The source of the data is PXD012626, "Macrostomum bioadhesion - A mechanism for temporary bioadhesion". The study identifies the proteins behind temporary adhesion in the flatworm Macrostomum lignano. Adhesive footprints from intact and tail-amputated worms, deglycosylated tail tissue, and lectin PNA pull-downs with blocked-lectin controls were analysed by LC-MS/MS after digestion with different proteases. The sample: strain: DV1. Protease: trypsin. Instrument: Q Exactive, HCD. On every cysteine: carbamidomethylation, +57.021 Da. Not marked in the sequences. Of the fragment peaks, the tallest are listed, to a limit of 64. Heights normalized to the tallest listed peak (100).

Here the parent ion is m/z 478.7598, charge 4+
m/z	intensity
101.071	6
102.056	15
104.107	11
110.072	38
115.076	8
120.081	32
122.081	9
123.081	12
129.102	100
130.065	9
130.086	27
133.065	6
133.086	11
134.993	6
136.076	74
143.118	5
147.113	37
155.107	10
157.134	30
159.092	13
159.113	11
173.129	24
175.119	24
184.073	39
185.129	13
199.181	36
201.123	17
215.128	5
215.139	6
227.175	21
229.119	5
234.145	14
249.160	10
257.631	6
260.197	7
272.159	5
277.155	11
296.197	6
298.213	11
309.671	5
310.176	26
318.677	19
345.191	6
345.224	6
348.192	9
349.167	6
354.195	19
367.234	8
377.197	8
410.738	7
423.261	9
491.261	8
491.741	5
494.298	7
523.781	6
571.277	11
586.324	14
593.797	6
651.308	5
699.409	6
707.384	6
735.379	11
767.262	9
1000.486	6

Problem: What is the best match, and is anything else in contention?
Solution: LIAISLDSVEDHKAWSK (99%)

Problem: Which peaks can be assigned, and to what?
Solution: 102.06 (immonium E); 110.07 (immonium H); 129.10 (y1-H2O); 130.09 (y1-NH3); 147.11 (y1); 159.09 (immonium W); 199.18 (a2); 227.18 (b2); 234.15 (y2); 272.16 (internal AIS); 298.21 (b3); 491.26 (y4); 491.74 (y8-H2O 2+); 593.80 (y10 2+); 651.31 (y11 2+); 1000.49 (y8)
Further peaks fit a co-eluting peptide: RKESYAIYIYK [z=3] - 310.18 (y2); 423.26 (y3); 586.32 (y4); 699.41 (y5); 735.38 (b6)